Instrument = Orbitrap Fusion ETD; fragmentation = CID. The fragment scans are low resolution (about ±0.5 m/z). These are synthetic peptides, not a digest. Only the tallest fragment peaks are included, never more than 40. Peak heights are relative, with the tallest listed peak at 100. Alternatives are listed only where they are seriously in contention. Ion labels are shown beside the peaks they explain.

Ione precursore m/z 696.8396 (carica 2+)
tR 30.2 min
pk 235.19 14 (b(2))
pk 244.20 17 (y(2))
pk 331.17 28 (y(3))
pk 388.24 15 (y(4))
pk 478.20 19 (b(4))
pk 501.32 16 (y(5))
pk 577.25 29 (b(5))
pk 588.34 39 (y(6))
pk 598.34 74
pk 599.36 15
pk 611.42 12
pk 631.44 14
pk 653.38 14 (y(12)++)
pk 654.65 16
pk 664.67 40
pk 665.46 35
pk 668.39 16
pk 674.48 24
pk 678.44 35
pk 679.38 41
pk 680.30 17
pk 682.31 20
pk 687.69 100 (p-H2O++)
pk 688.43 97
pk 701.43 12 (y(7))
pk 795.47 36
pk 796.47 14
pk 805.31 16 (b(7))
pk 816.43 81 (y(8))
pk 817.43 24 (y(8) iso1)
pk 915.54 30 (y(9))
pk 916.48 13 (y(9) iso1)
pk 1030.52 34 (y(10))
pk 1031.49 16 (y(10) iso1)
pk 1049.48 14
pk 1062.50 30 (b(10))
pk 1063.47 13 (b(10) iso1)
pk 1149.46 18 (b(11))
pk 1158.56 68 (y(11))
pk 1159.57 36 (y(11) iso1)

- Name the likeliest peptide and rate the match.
  SM[Oxidation]QDVDLSLGSPK
Chance of being right: 99%

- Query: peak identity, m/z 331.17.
  The ion y(3) accounts for m/z 331.17: the last 3 residues (SPK), charge 1+.

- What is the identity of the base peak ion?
  m/z 687.69 is labelled p-H2O++, which refers to the whole peptide after loss of water.

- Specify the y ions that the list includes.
  y2, y3, y4, y5, y6, y7, y8, y9, y10, y11 and y12.

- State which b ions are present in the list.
  b2, b4, b5, b7, b10 and b11.